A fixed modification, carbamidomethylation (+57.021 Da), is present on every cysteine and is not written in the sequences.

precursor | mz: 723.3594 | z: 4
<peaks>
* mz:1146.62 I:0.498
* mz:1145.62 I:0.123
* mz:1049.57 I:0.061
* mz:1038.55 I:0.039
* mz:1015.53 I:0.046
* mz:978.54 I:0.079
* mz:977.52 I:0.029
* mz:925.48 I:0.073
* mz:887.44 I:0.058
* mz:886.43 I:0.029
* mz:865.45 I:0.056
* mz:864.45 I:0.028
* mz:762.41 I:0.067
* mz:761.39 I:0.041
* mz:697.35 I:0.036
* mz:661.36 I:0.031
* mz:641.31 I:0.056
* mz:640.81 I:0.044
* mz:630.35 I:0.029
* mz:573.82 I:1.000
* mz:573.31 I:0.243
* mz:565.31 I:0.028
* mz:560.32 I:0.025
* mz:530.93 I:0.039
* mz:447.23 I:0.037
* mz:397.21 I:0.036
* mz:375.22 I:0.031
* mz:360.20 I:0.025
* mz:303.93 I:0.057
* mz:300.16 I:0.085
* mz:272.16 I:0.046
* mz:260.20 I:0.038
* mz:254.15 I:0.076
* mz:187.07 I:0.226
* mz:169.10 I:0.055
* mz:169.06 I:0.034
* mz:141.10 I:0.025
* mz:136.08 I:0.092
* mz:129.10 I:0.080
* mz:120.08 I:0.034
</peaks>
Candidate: HDDKLSEDVGALIQCAVLYTTISGQR with an M+1 precursor
Conf.: likely
Not ruled out: HDDKLSEDVGALIQ[Deamidated]CAVLYTTISGQR (unlikely)
The 1 Da shift has two readings: isotope or deamidation.
Protein match: SEC24 homolog D, COPII coat complex component (Sec24d, Q6NXL1); Location: 733-758; Protein's organism: Mus musculus; Observed mass: 2889.408 Da (M+1 peak)
What each peak is, assuming the first:
  360.20 y3 +GQR
  447.23 y4 +S
  560.32 y5 +I
  661.36 y6 +T
  762.41 y7 +T
  925.48 y8 +Y
  1038.55 y9 +L
  640.81 b12(2+)
  697.35 b13(2+) +I
  761.39 b14(2+) +Q
  136.08 Y immonium
  641.31 b12(2+) isotope

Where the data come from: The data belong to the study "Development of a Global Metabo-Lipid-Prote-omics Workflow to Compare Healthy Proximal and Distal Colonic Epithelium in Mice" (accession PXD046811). The sample under study is from Mus musculus. The sample: genotype: wild type; health: healthy. Enzyme used for proteolysis: trypsin. Instrument = Q Exactive HF-X; fragmentation = HCD.